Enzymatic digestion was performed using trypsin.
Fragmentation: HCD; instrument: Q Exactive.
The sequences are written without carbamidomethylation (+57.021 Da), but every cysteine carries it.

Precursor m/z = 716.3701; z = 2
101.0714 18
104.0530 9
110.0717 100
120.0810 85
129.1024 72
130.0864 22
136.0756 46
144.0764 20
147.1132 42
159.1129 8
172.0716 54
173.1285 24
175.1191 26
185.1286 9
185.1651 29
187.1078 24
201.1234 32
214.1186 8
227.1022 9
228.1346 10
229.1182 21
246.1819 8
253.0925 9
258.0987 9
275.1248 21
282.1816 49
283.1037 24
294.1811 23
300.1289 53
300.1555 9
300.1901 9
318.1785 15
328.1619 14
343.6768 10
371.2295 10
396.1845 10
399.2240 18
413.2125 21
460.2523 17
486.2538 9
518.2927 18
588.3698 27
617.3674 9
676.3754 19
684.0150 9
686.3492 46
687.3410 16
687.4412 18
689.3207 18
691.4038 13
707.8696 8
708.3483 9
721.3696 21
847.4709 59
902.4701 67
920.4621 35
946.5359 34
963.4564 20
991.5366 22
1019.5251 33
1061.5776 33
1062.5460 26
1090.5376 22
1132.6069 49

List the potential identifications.
1. (+43.01)-QQLVNDHFLFK (90%)

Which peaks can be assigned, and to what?
mz,ion
101.0714,immonium Q
110.0717,immonium H
120.0810,immonium F
129.1024,y1-H2O
130.0864,y1-NH3
144.0764,a1
147.1132,y1
172.0716,b1
283.1037,b2-NH3
294.1811,y2
300.1289,b2
396.1845,b3-NH3
413.2125,b3
691.4038,y5
707.8696,parent-NH3++
920.4621,y7
1019.5251,y8
1132.6069,y9

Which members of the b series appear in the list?
b1, b2 and b3.